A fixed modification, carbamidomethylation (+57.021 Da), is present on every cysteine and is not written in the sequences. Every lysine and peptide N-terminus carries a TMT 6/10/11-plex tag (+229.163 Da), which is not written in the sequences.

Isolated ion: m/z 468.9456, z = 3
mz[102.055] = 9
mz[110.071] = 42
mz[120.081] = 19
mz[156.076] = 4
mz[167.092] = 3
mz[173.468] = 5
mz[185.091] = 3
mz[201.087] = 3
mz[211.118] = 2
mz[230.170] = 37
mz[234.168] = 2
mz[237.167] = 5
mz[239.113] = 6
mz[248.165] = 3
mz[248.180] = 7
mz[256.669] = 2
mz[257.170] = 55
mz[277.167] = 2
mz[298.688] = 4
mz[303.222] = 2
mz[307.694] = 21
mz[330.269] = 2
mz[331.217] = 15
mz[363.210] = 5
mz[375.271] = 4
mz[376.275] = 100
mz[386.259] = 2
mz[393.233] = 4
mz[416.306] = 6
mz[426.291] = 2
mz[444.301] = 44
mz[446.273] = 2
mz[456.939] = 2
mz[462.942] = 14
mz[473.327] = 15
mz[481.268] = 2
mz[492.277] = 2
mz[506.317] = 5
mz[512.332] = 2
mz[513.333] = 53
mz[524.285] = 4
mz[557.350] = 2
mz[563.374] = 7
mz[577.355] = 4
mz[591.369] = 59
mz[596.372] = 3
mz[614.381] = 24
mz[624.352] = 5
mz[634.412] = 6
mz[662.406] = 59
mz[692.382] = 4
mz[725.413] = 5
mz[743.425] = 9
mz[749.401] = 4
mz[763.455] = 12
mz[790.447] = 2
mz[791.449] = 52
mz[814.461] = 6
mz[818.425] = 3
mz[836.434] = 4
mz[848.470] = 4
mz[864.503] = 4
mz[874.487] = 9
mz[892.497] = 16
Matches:
1. TIFAETHK (0.99)
Mods: only the fixed ones
Elemental formula: C59[13C]8H107N13[15N]2O17
Precursor error: -2.0 ppm
Share of listed intensity explained: 87%
Bond coverage: 7 of 7
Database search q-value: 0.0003
Protein: Hemerythrin-like domain-containing protein (CTHT_0055400, G0SC01)
Location: 132-139
Residues the ladder does not order: none
Fragment matches:
mz[102.055] = 9 E immonium
mz[110.071] = 42 H immonium
mz[120.081] = 19 F immonium
mz[156.076] = 4 n/a
mz[167.092] = 3 n/a
mz[173.468] = 5 n/a
mz[185.091] = 3 n/a
mz[201.087] = 3 internal AE
mz[211.118] = 2 internal TH-CO
mz[230.170] = 37 cleaved tag
mz[234.168] = 2 n/a
mz[237.167] = 5 n/a
mz[239.113] = 6 internal TH
mz[248.165] = 3 n/a
mz[248.180] = 7 n/a
mz[256.669] = 2 n/a
mz[257.170] = 55 y2++
mz[277.167] = 2 n/a
mz[298.688] = 4 y3-H2O++
mz[303.222] = 2 a1+
mz[307.694] = 21 y3++
mz[330.269] = 2 n/a
mz[331.217] = 15 b1+
mz[363.210] = 5 y4-H2O++
mz[375.271] = 4 n/a
mz[376.275] = 100 y1+
mz[386.259] = 2 n/a
mz[393.233] = 4 n/a
mz[416.306] = 6 a2+
mz[426.291] = 2 b2-H2O+
mz[444.301] = 44 b2+
mz[446.273] = 2 n/a
mz[456.939] = 2 n/a
mz[462.942] = 14 p-H2O+++
mz[473.327] = 15 n/a
mz[481.268] = 2 y6++
mz[492.277] = 2 n/a
mz[506.317] = 5 n/a
mz[512.332] = 2 n/a
mz[513.333] = 53 y2+
mz[524.285] = 4 n/a
mz[557.350] = 2 n/a
mz[563.374] = 7 a3+
mz[577.355] = 4 n/a
mz[591.369] = 59 b3+
mz[596.372] = 3 y3-H2O+
mz[614.381] = 24 y3+
mz[624.352] = 5 n/a
mz[634.412] = 6 a4+
mz[662.406] = 59 b4+
mz[692.382] = 4 n/a
mz[725.413] = 5 y4-H2O+
mz[743.425] = 9 y4+
mz[749.401] = 4 n/a
mz[763.455] = 12 a5+
mz[790.447] = 2 n/a
mz[791.449] = 52 b5+
mz[814.461] = 6 y5+
mz[818.425] = 3 n/a
mz[836.434] = 4 n/a
mz[848.470] = 4 n/a
mz[864.503] = 4 a6+
mz[874.487] = 9 b6-H2O+
mz[892.497] = 16 b6+

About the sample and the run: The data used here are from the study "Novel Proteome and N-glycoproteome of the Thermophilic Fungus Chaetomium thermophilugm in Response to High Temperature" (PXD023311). Source species: Thermochaetoides thermophila. Sample conditions: strain: CGMCC 3.17990; material: mycelium; medium: CCM medium; time: 3 days growth; temperature: 30, 50 and 55 °C mixed in one TMT set; fraction: 11. Protein digestion was performed with trypsin. Mass spectrometer: Q Exactive Plus. Fragmentation method: HCD.